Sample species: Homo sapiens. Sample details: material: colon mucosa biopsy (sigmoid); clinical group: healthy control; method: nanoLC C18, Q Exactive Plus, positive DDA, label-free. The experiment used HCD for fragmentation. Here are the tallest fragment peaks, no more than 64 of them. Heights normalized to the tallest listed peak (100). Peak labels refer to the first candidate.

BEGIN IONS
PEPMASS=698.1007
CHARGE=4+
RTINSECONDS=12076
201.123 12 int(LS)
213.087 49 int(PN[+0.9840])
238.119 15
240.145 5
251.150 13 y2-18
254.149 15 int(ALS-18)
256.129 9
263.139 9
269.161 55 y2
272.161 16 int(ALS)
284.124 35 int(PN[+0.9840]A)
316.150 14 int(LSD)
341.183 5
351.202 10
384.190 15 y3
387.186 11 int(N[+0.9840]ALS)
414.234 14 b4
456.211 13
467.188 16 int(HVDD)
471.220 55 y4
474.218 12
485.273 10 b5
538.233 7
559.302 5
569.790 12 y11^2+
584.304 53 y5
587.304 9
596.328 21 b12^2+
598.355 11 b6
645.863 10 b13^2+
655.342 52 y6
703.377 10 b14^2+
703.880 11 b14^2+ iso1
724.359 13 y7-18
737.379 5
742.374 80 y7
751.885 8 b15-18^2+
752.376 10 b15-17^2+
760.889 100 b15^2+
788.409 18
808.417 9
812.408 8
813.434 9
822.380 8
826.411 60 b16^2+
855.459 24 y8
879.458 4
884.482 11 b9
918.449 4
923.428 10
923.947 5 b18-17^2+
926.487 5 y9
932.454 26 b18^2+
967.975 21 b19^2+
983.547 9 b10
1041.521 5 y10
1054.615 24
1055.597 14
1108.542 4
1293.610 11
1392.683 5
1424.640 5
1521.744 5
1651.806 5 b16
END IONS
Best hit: KVADALTNAVAHVDDMPN[+0.9840]ALSALSDLH, 99%
Modifications: deamidation on N18; Elemental formula: C119H193N33O42S; Calculated monoisotopic mass: 2788.3702 Da; Precursor mass error: +1.3 ppm; Share of listed intensity explained: 79%; Cleavages seen: 19 of 26; Taxon: Homo sapiens; Neutral mass: 2788.374 Da; Stretches of unproven order: K1-D4, T7-A9, A11-H12, L26-H27